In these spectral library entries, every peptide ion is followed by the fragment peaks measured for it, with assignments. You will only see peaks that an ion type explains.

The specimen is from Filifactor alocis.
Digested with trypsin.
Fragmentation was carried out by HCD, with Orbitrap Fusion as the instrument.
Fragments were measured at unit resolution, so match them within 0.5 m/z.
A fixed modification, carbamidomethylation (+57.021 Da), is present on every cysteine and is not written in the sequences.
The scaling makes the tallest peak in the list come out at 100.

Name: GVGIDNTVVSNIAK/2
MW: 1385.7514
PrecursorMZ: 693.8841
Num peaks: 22
147.06 20 y1
157.03 15 b2
214.12 32 b3
218.18 11 y2
299.13 30 a4
327.21 14 b4
442.25 10 b5
521.86 17 y10-H2O 2+
532.24 42 y5
631.27 72 y6
632.25 11 y6 M+1
684.90 10 precursor-H2O 2+
730.33 57 y7
731.36 17 y7 M+1
831.40 27 y8
832.36 12 y8 M+1
945.39 38 y9
946.39 17 y9 M+1
1060.47 100 y10
1061.37 44 y10 M+1
1230.62 20 y12
1231.62 14 y12 M+1
Estimated probability: 0.99

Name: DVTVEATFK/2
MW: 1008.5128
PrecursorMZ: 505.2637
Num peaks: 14
147.04 8 y1
187.00 100 a2
215.16 21 b2
294.10 14 y2
298.17 9 b3-H2O or y5 2+
395.16 7 y3
466.20 14 y4
544.28 6 b5
595.31 33 y5
596.37 11 y5 M+1
694.32 18 y6
695.46 7 y6 M+1
795.31 60 y7
796.38 28 y7 M+1
Estimated probability: 0.99